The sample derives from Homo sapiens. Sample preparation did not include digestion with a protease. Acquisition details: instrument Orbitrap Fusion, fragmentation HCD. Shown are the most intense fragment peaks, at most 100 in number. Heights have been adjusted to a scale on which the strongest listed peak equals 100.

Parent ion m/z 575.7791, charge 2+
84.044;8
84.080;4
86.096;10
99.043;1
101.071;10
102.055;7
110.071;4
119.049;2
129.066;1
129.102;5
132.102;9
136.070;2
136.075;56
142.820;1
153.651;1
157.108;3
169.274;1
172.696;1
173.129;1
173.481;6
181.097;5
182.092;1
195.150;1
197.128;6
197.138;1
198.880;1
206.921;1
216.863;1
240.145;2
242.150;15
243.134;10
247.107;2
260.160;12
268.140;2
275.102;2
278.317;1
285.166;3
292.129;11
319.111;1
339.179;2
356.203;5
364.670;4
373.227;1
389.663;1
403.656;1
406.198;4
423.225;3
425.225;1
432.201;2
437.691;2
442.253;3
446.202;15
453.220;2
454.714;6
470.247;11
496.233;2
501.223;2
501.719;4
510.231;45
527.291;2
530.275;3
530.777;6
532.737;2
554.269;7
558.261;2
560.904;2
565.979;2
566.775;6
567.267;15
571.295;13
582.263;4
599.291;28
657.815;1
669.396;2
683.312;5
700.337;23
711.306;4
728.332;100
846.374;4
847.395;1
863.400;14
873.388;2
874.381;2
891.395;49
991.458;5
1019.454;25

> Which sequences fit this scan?
RQANEEYQI 99%

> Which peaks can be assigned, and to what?
84.044 = immonium E-18, 86.096 = immonium L/I, 101.071 = immonium Q, 102.055 = immonium E, 132.102 = y1, 136.075 = immonium Y, 242.150 = y2-18, 243.134 = y2-17, 260.160 = y2, 268.140 = b2-17, 285.166 = b2, 292.129 = YQ internal, 339.179 = b3-17, 356.203 = b3, 364.670 = b6^2, 406.198 = y3-17, 423.225 = y3, 437.691 = b7-17^2, 442.253 = a4, 446.202 = b7^2, 453.220 = b4-17, 470.247 = b4, 501.223 = b8-18^2, 501.719 = b8-17^2, 510.231 = b8^2, 566.775 = parent-18^2, 567.267 = parent-17^2, 571.295 = a5, 582.263 = b5-17, 599.291 = b5, 700.337 = a6, 711.306 = b6-17, 728.332 = b6, 863.400 = a7, 873.388 = b7-18, 891.395 = b7, 991.458 = a8, 1019.454 = b8

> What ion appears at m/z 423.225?
mz=423.225; ion=y3; description=the last 3 residues (YQI), charge 1+

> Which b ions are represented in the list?
b2, b3, b4, b5, b6, b7 and b8.

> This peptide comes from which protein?
Dolichyl-diphosphooligosaccharide--protein glycosyltransferase subunit TUSC3 (TUSC3, Q13454), residues 103 to 111.

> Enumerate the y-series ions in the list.
y1, y2 and y3.